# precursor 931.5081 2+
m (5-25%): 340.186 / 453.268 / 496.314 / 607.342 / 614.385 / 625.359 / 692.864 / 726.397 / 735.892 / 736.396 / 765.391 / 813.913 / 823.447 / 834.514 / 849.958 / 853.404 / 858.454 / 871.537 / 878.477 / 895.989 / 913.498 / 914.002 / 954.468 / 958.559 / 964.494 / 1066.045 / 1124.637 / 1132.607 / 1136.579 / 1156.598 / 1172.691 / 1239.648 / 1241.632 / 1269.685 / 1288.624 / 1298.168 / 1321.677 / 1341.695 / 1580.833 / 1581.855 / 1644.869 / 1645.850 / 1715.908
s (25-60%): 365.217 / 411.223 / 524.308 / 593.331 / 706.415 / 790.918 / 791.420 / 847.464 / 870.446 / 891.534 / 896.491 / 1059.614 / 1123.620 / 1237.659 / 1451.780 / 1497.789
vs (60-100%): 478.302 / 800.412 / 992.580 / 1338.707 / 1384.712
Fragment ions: 365.217 -> y3 +FAK; 478.302 -> y4 +I; 593.331 -> y5 +D; 706.415 -> y6 +L; 834.514 -> y7 +K; 891.534 -> y8 +G; 992.580 -> y9 +T; 1123.620 -> y10 +M; 1237.659 -> y11 +N; 1338.707 -> y12 +T; 1451.780 -> y13 +I; 726.397 -> y13^2; 1580.833 -> y14 +E; 790.918 -> y14^2; 847.464 -> y15^2 +I; 895.989 -> y16^2 +P; 411.223 -> b4; 524.308 -> b5 +I; 625.359 -> b6 +T; 870.446 -> b8 +NM; 1156.598 -> b11 +TGK; 1269.685 -> b12 +L; 1384.712 -> b13 +D; 692.864 -> b13^2; 1497.789 -> b14 +I; 1644.869 -> b15 +F; 1715.908 -> b16 +A; 858.454 -> b16^2; 1321.677 -> y12-NH3; 607.342 -> b6-H2O; 853.404 -> b8-NH3; 954.468 -> b9-NH3; 496.314 -> a5; 340.186 -> internal PIE; 453.268 -> internal PIEI; 791.420 -> y14^2 iso1; 896.491 -> y16^2 iso1
Interpretation: APIEITNMTGKLDIFAK [high, 99%]
Modifications: none
Molecular formula: C84H140N20O25S
Calculated mass: 1861.0019 Da
Precursor error: -0.1 ppm
Bond coverage: 16 of 16

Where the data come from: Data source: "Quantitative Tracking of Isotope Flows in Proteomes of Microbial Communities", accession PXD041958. Sample conditions: organism: acid mine drainage microbial community; material: biofilm; time: time point 0; setting: laboratory bioreactor, 40 °C, aerobic. The proteins underwent trypsin digestion. Fragmentation: CID; instrument: LTQ Orbitrap Velos.